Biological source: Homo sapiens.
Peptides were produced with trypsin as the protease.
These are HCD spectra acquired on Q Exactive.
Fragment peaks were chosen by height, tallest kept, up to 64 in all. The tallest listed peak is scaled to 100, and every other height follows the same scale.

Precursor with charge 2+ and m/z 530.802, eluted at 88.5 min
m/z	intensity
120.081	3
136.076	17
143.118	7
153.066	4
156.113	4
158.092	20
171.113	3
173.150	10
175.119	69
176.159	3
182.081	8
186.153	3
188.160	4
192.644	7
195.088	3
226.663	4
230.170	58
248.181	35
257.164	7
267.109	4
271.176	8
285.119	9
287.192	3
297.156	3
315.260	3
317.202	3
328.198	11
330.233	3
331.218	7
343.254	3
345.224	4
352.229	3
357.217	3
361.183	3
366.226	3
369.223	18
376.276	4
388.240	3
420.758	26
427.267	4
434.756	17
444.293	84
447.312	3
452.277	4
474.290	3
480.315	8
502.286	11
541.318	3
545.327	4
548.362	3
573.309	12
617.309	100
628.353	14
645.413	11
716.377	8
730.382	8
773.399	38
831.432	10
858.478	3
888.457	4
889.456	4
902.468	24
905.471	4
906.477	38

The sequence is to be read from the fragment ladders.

At charge 2+, a precursor m/z of 530.802 gives a neutral mass of 1059.589 Da.

y series read C-terminus first; origin at water plus a proton (19.018):
y1 175.119: +156.101 = R
y3 345.224: +170.105 = possibly A + V, or G + L/I (order not shown)
y4 444.293: +99.069 = V
y 730.382: +286.089 = a gap that this step does not resolve
Intact peptide (MH+) less the final y ion: 330.21 = T with the terminal +229.16

b ions in order from the N-terminus, measured from a proton (1.007):
b1 331.218: +330.211 = T with the terminal +229.16
b2 388.240: +57.022 = G
b3 502.286: +114.046 = N
b4 617.309: +115.023 = D
b5 716.377: +99.068 = V
b6 773.399: +57.022 = G
Last b -> MH+ - H2O (whole peptide): 269.19 = possibly L/I + R (order not shown)

Given the precursor mass, the b ion at 773.399 and the y ion at 175.119 break bonds that are 113.09 apart: L/I

Matched to [TMT6plex]-TGNDVGIR, 1059.588 Da calc. Caveat: nothing in these steps tells L from I.

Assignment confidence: 99%
Explained peaks: 143.118 int. GI-28, 158.092 y1-17, 171.113 int. GI, 175.119 y1, 230.170 tag ion, 271.176 y2-17, 328.198 y3-17, 331.218 b1, 345.224 y3, 388.240 b2, 427.267 y4-17, 444.293 y4, 474.290 a3, 502.286 b3, 617.309 b4, 716.377 b5, 730.382 y7, 773.399 b6